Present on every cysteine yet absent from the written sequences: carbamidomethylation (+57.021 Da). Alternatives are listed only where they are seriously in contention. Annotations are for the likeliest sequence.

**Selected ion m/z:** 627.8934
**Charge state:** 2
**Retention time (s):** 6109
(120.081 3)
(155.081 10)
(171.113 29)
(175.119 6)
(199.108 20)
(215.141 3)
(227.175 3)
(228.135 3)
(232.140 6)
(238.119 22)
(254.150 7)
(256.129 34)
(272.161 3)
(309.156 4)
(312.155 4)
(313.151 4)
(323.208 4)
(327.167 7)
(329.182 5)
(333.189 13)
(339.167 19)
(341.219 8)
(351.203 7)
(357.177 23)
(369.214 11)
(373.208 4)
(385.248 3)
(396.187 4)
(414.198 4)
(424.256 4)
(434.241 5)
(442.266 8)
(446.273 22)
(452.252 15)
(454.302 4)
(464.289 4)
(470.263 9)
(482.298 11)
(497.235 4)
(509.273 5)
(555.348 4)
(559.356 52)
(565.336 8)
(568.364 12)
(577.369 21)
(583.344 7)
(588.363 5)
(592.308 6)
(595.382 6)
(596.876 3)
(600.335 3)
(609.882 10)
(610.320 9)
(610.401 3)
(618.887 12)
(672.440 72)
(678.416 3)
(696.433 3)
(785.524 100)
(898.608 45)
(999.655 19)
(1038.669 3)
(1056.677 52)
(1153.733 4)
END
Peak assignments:
155.08 internal-PG
171.11 a_2
175.12 y_1
199.11 b_2
215.14 internal-TI
227.18 internal-IL
228.14 a_3
232.14 y_2
238.12 b_3-H2O
254.15 internal-GTI-H2O
256.13 b_3
272.16 internal-GTI
329.18 a_4
333.19 y_3
339.17 b_4-H2O
357.18 b_4
369.21 internal-PGTI
385.25 internal-GTIL
442.27 a_5
446.27 y_4
452.25 b_5-H2O
470.26 b_5
482.30 internal-PGTIL
555.35 a_6
559.36 y_5
565.34 b_6-H2O
568.36 y_11-H2O^2+
577.37 y_11^2+
583.34 b_6
595.38 internal-PGTILI
618.89 precursor-H2O^2+
672.44 y_6
678.42 b_7-H2O
696.43 b_7
785.52 y_7
898.61 y_8
999.66 y_9
1038.67 y_10-H2O
1056.68 y_10
1153.73 y_11
Proposed sequence: TPGTILIILTGR (prob. 99%)
Calculated monoisotopic mass: 1253.7707 Da | Precursor error: +1.2 ppm | Protein: Large ribosomal subunit protein eL6 (RPL6, Q02878) | Protein positions: 145-156 | Organism: Homo sapiens | Observed mass: 1253.772 Da | Cleavage: one end was not made by the enzyme | Order taken from the database: none

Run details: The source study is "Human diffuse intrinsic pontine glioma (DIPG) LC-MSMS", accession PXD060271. Derived from Homo sapiens. Sample conditions: material: cells; extract: anti-Flag immunoprecipitation. Proteins were subjected to digestion with trypsin. Which instrument and fragmentation? Q Exactive HF and HCD.